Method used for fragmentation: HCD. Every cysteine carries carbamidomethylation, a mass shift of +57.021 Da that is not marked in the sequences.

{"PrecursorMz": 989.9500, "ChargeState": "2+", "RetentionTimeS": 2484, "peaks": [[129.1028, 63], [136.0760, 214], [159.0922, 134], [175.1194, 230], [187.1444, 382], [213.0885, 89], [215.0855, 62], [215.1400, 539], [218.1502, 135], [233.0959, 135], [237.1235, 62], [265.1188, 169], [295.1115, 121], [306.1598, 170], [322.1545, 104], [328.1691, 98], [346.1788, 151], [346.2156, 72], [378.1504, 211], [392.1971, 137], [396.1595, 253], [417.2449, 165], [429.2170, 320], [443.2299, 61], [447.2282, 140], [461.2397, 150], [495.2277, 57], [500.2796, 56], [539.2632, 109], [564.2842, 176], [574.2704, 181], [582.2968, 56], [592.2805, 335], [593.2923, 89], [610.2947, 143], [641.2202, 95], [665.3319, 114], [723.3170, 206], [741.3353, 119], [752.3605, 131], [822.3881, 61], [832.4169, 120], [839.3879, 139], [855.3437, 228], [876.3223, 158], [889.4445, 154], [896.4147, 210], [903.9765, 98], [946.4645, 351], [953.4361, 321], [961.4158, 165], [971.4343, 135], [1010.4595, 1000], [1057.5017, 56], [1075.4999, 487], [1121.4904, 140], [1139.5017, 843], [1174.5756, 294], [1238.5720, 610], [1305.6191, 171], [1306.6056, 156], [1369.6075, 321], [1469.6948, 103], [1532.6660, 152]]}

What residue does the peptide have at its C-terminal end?
Lysine, K.

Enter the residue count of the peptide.
19 residues long.

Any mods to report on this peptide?
Yes, it bears oxidation on M15.

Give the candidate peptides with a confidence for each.
TLMTYMVEGGGSSTM[Oxidation]AQAK [99%]

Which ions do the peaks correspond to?
1010.4595: y11, 1139.5017: y12, 1238.5720: y13, 215.1400: b2, 1075.4999: y12-CH4SO, 187.1444: a2, 946.4645: y11-CH4SO, 592.2805: b5-H2O, 953.4361: y10, 1369.6075: y14, 429.2170: b4-H2O, 1174.5756: y13-CH4SO, 396.1595: int MTY, 136.0760: immonium Y, 378.1504: int MTY-H2O, 896.4147: y9, 723.3170: b6-H2O, 564.2842: y5, 1305.6191: y14-CH4SO, 265.1188: int TY, 417.2449: y4, 889.4445: y10-CH4SO, 1532.6660: y15, 346.1788: b3, 610.2947: b5, 1121.4904: y12-H2O, 447.2282: b4, 839.3879: y8, 218.1502: y2, 233.0959: int MT, 752.3605: y7, 295.1115: int YM, 832.4169: y9-CH4SO, 741.3353: b6, 665.3319: y6, 328.1691: b3-H2O, 129.1028: y1-H2O, 237.1235: int TY-CO, 215.0855: int MT-H2O, 822.3881: b7-H2O, 495.2277: int TYMV, 582.2968: a5, 500.2796: y5-CH4SO